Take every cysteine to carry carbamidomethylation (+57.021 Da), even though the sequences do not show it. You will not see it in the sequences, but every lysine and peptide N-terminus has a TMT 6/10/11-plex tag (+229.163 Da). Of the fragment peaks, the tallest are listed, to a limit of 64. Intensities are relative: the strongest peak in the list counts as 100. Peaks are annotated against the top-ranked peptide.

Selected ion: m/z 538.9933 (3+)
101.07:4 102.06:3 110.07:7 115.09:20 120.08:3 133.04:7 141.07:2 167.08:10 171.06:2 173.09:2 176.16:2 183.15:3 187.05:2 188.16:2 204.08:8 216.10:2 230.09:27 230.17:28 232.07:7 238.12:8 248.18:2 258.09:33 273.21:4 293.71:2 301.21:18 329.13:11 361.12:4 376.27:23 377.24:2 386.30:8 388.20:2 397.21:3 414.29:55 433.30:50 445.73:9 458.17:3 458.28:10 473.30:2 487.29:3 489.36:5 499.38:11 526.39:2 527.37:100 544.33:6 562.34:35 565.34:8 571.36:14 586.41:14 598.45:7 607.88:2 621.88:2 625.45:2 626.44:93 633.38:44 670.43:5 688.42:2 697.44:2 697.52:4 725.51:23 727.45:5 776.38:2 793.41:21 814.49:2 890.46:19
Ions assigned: 376.27 [y(1) +K], 433.30 [y(2) +G], 562.34 [y(3) +E], 633.38 [y(4) +A], 793.41 [y(5) +C], 397.21 [y(5)++], 890.46 [y(6) +P], 445.73 [y(6)++], 301.21 [b(1) +A], 414.29 [b(2) +L], 527.37 [b(3) +I], 626.44 [b(4) +V], 725.51 [b(5) +V], 544.33 [y(3)-H2O], 776.38 [y(5)-NH3], 388.20 [y(5)-H2O++], 273.21 [a(1)], 386.30 [a(2)], 499.38 [a(3)], 598.45 [a(4)], 697.52 [a(5)], 204.08 [int. CA-CO], 230.09 [int. PC-CO], 232.07 [int. CA], 258.09 [int. PC], 329.13 [int. PCA], 361.12 [int. CAE], 458.17 [int. PCAE], 102.06 [Imm-E], 133.04 [Imm-C(cam)], 230.17 [whole tag]
Candidate peptides:
1. ALIVVPCAEGK - 99%
Source protein: Isoform 2 of Splicing regulatory glutamine/lysine-rich protein 1 (SREK1, Q8WXA9-2)

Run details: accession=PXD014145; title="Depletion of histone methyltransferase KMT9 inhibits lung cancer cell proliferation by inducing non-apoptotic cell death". The sample comes from Homo sapiens. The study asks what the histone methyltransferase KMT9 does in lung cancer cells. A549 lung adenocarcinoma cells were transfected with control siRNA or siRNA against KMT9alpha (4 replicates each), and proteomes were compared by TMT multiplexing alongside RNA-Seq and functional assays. Recorded for this sample: strain: A549; material: cells; time: 3 days after transfection; medium: DMEM with 10% fetal calf serum; mixed conditions: siControl and siKMT9alpha knock-down, 4 replicates each. Protease: trypsin. Measured on Q Exactive (HCD).